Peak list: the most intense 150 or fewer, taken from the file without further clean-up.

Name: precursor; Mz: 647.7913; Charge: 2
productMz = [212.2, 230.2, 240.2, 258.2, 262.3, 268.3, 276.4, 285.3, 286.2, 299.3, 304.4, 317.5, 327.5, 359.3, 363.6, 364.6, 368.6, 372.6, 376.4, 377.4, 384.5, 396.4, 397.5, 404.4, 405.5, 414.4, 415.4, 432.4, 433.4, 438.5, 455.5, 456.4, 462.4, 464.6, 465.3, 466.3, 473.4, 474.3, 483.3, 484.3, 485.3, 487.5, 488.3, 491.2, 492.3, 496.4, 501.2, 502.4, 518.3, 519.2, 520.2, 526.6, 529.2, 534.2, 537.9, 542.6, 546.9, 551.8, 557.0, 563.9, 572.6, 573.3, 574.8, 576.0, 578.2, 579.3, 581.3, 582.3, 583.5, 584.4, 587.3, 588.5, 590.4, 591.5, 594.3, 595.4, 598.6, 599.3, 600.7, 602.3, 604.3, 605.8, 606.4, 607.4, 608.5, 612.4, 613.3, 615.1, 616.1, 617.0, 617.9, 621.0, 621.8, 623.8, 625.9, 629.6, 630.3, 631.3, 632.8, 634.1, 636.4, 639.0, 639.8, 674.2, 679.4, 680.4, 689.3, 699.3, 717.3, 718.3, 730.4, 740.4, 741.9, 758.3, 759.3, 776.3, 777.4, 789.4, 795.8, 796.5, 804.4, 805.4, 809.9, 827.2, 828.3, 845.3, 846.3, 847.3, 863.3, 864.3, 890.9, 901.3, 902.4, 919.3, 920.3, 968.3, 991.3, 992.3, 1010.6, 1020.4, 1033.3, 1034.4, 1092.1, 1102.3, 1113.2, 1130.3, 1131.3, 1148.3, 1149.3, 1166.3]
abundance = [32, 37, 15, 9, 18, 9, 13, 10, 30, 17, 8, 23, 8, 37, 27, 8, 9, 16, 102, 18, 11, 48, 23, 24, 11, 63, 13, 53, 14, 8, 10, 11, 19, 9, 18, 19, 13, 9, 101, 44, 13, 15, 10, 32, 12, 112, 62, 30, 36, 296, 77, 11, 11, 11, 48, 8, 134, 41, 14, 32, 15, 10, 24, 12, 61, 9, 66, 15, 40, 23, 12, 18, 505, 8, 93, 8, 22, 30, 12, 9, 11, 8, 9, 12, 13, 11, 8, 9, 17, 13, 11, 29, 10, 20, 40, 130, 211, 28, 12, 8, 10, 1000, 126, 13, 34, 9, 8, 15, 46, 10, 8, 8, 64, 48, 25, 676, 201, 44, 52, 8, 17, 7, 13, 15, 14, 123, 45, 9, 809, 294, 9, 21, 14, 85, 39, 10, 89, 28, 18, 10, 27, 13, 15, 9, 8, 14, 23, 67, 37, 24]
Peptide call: DSTKSPTSDNDK (confidence 99%)
Elemental formula: C50H83N15O25; Calculated mass: 1293.5685 Da; Precursor error: -0.3 ppm; Bond coverage: 10 of 11; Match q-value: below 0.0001; Protein's organism: Bemisia tabaci; Residues the ladder does not order: S8-D9
Explained peaks: 639.0 (prec-H2O 2+) | 863.3 (y8) | 776.3 (y7) | 590.4 (y11 2+) | 519.2 (b5) | 864.3 (y8 M+1) | 777.4 (y7 M+1) | 546.9 (y10 2+) | 845.3 (y8-H2O) | 496.4 (y9 2+) | 376.4 (y3) | 991.3 (y9) | 919.3 (b9) | 520.2 (b5 M+1) | 1148.3 (b11) | 501.2 (b5-H2O) | 578.2 (y5) | 758.3 (y7-H2O) | 717.3 (b7) | 920.3 (b9 M+1) | 1149.3 (b11 M+1) | 679.4 (y6) | 599.3 (b6-NH3) | 992.3 (y9 M+1) | 1033.3 (b10) | 901.3 (b9-H2O) | 377.4 (y3 M+1) | 902.4 (b9-H2O M+1) | 1034.4 (b10 M+1) | 718.3 (b7 M+1) | 680.4 (y6 M+1) | 579.3 (y5 M+1)

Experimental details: Sample from Bemisia tabaci. The sample: material: whole adult insects; medium: cotton seedlings. The sample was digested using trypsin. Mass spectrometer: LTQ Orbitrap Velos. Fragment masses are of low resolution, good to about 0.5 m/z.